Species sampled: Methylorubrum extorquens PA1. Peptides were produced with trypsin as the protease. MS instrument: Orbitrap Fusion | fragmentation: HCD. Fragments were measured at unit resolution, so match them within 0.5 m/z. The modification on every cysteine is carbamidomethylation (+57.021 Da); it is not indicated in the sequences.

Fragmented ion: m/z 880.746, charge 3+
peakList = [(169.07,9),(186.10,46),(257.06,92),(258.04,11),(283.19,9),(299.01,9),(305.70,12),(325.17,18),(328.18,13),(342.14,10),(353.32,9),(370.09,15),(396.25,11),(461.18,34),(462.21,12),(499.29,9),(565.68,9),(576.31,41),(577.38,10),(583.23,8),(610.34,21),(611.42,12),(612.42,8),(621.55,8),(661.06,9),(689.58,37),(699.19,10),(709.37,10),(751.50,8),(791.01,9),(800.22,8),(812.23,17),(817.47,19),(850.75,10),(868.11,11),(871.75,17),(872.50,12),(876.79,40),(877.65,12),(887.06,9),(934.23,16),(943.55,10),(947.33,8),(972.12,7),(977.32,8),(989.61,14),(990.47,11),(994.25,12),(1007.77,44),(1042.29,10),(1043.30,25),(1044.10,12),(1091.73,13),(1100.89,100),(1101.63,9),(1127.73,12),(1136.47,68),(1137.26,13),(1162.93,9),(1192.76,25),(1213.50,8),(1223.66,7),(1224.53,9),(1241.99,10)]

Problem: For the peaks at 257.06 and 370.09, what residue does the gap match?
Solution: Taking the difference yields 113.03, in agreement with leucine or isoleucine (L/I), residue mass 113.08.

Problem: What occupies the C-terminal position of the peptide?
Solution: It is arginine (R).

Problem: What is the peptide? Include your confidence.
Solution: ANALADAFDERQDAYTAQIDGGTAR (99%)

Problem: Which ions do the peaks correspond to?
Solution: 1100.89 = y20++ | 257.06 = b3 | 1136.47 = y21++ | 186.10 = b2 | 1007.77 = y18++ | 576.31 = y6 | 876.79 = y16++ or b16++ | 689.58 = y7 | 461.18 = y5 | 1192.76 = y22++ | 1043.30 = y19++ | 610.34 = b7-NH3 | 817.47 = y8 | 812.23 = y15++ | 934.23 = y17++ | 370.09 = b4 | 989.61 = y10 | 462.21 = y5 isotope | 990.47 = y10 isotope | 709.37 = b13++ | 577.38 = y6 isotope | 169.07 = b2-NH3 | 1224.53 = b24-H2O++ | 1223.66 = y12

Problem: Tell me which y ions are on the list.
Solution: y5, y6, y7, y8, y10, y12, y15, y17, y18, y19, y20, y21 and y22.

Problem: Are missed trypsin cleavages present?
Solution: 1, after R11.

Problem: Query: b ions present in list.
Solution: b2, b3, b4 and b13.